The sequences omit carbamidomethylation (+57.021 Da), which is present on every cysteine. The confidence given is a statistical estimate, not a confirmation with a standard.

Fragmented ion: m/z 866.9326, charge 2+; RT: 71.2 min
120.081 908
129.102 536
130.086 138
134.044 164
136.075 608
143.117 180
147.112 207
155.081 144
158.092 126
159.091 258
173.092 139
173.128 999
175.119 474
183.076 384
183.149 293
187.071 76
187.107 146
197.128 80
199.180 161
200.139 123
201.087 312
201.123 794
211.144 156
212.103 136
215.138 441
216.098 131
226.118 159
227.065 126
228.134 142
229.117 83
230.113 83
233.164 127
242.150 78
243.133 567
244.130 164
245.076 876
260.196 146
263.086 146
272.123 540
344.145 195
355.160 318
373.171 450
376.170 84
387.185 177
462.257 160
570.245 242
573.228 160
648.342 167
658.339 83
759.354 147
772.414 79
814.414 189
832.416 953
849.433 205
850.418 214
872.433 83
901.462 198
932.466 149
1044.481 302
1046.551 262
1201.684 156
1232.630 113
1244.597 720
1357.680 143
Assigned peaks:
134.044,y1
263.086,y2
376.170,y3
201.123,b2
387.185,b4
772.414,b8
901.462,b9
1244.597,b12
1357.680,b13
245.076,y2-H2O
173.128,a2
344.145,internal LDD
373.171,internal ADVS
Peptide call: SIADVSKAELDDILED
Certainty: secure
Monoisotopic mass: 1731.8414 Da | Mass error: +5.3 ppm | Explained intensity: 29% | Bond coverage: 8 of 15 | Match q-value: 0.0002 | Taxon: Phaeodactylum tricornutum

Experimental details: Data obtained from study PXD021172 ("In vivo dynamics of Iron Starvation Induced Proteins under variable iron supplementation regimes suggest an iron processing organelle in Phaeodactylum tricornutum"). The sample derives from Phaeodactylum tricornutum. The sample: material: cells. Proteins were digested with trypsin. Spectrometer: Q Exactive Plus.